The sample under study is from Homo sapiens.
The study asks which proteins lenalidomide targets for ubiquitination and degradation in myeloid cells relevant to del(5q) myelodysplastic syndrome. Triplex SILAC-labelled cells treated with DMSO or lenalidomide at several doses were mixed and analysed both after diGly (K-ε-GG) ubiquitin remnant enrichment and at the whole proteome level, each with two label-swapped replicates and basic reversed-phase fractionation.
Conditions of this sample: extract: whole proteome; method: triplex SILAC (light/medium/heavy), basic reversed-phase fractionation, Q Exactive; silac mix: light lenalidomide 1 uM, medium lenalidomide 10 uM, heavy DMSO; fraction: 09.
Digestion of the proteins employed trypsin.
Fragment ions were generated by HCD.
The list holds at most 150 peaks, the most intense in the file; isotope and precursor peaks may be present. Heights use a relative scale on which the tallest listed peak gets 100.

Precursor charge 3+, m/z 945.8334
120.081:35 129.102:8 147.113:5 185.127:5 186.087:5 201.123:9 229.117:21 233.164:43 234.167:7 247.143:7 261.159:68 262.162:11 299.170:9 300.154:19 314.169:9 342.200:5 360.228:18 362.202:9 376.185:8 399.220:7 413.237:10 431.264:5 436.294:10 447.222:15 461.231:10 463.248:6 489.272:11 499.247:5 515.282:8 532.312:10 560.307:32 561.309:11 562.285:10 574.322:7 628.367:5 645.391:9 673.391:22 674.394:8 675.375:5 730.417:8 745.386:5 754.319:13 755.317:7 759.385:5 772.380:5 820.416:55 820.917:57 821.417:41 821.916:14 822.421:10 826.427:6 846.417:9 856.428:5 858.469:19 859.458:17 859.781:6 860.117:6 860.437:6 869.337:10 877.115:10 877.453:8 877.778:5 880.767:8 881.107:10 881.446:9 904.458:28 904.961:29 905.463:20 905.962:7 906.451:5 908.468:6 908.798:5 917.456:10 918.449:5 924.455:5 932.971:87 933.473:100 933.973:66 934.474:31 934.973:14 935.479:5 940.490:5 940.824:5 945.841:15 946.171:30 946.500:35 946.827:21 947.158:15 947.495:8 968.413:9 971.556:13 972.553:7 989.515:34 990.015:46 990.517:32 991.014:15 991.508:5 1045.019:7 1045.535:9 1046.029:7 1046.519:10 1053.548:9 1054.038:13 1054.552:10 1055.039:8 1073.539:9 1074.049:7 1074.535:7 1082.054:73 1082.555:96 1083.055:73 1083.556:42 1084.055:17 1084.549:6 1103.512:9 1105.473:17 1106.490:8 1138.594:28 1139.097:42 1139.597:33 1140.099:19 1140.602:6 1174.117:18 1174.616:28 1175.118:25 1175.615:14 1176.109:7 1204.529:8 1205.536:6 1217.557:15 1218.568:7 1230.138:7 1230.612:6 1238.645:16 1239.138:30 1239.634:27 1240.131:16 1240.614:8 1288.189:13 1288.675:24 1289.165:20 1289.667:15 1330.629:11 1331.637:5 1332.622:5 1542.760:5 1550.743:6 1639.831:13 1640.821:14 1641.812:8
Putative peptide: LFVEALGQIGPAPPLKVHVDC(+57.02)MTSQK
ID confidence: high, 99%
Mods: carbamidomethylation on C21
Chemical formula: C127H207N33O36S2
Precursor error: -1.4 ppm
Matched intensity: 74%
Cleavages seen: 20 of 25
Protein match: Multifunctional protein CAD (CAD, P27708)
Position in protein: 1435-1460
Taxon: Homo sapiens
Interpreted peaks: 147.11: y1+; 362.20: y3+; 463.25: y4+; 754.32: y6+; 869.34: y7+; 968.41: y8+; 1105.47: y9+; 1204.53: y10+; 1332.62: y11+; 1542.76: y13+; 1639.83: y14+; 820.42: y14++; 904.46: y16++; 932.97: y17++; 989.52: y18++; 1053.55: y19++; 1082.05: y20++; 1138.59: y21++; 1174.12: y22++; 1238.65: y23++; 261.16: b2+; 360.23: b3+; 489.27: b4+; 560.31: b5+; 673.39: b6+; 730.42: b7+; 858.47: b8+; 971.56: b9+; 129.10: y1-H2O+; 924.46: y17-NH3++; 1045.02: y19-NH3++; 1073.54: y20-NH3++; 233.16: a2+; 532.31: a5+; 645.39: a6+; 185.13: int. AL; 186.09: int. GQ; 201.12: int. VE-CO; 229.12: int. VE; 247.14: int. FV; 299.17: int. LGQ; 300.15: int. VEA; 314.17: int. EAL; 376.19: int. FVE; 413.24: int. VEAL; 447.22: int. FVEA; 120.08: imm. F; 234.17: a2+ 13C; 262.16: b2+ 13C; 561.31: b5+ 13C; 674.39: b6+ 13C; 755.32: y6+ 13C; 820.92: y14++ 13C; 821.42: y14++ 13C2; 821.92: y14++ 13C3; 904.96: y16++ 13C; 905.46: y16++ 13C2; 905.96: y16++ 13C3; 933.47: y17++ 13C; 933.97: y17++ 13C2; 934.47: y17++ 13C3; 972.55: b9+ 13C; 990.02: y18++ 13C; 990.52: y18++ 13C2; 991.01: y18++ 13C3; 1074.05: y20-NH3++ 13C; 1082.56: y20++ 13C; 1083.06: y20++ 13C2; 1083.56: y20++ 13C3; 1139.10: y21++ 13C; 1139.60: y21++ 13C2; 1140.10: y21++ 13C3; 1174.62: y22++ 13C; 1175.12: y22++ 13C2; 1175.62: y22++ 13C3; 1205.54: y10+ 13C; 1239.14: y23++ 13C; 1239.63: y23++ 13C2; 1240.13: y23++ 13C3; 1640.82: y14+ 13C; 1641.81: y14+ 13C2